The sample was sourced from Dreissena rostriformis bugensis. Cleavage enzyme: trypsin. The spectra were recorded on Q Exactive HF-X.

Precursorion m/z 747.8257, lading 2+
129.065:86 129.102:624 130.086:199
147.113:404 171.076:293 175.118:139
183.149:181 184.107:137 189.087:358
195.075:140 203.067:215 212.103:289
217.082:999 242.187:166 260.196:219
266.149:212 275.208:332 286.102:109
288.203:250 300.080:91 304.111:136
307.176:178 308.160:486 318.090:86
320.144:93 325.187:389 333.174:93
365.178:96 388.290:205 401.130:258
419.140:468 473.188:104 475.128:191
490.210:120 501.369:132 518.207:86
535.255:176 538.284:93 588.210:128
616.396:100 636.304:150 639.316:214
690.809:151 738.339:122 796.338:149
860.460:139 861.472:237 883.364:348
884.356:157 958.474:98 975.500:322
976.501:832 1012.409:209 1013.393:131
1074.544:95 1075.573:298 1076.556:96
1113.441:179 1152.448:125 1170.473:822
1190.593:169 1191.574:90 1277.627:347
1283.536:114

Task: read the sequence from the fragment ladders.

Neutral precursor mass: 1493.637 Da, from m/z 747.8257 at charge 2+.

The y-ion series, read from the C-terminus, with a start of 19.018 (water plus a proton):
y1 147.113: +128.095 = K
y2 260.196: +113.083 = L/I
y4 535.255: +275.059 = a gap that may be C(+57.02) + D (this step gives no order)
y5 636.304: +101.049 = T
y6 796.338: +160.034 = C(+57.02)
y7 883.364: +87.026 = S
y8 1012.409: +129.045 = E
y9 1113.441: +101.032 = T
y10 1170.473: +57.032 = G
Delta mass, final y ion to intact peptide (MH+): 324.17 = a stretch that the mass alone does not identify

b series from the N-terminal end, starting value H+ (1.007):
b2 212.103: +211.096 = a gap that may be N + P (this step gives no order)
b3 325.187: +113.084 = L/I

So far the sequence reads <211.096>LGTESC(+57.02)T<275.059>LK, with masses in place of the unread parts. L is written for L/I.

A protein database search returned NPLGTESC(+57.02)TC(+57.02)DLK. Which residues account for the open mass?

The gap of 211.096 is NP, calculated 211.096.
The gap of 275.059 is C(+57.02)D, calculated 275.058.
The whole peptide comes to 1493.649 Da, against 1493.637 measured.

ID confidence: highly likely
Peak assignments: y10+ at 1170.473, y1-H2O+ at 129.102, b3-NH3+ at 308.160, y1+ at 147.113, b3+ at 325.187, y7+ at 883.364, b2+ at 212.103, y2+ at 260.196, y8+ at 1012.409, y1-NH3+ at 130.086, y9+ at 1113.441, b3-H2O+ at 307.176, y4+ at 535.255, y2-H2O+ at 242.187, y12++ at 690.809, y5+ at 636.304, y6+ at 796.338, b2-NH3+ at 195.075, a2+ at 184.107, b4-NH3+ at 365.178
Looks chimeric with: TDSDVDEDDILKK, charge 2, m/z 746.85; its peaks: b2+ at 217.082, y2+ at 275.208, b3+ at 304.111, y3+ at 388.290, b4+ at 419.140, b5+ at 518.207, y8+ at 975.500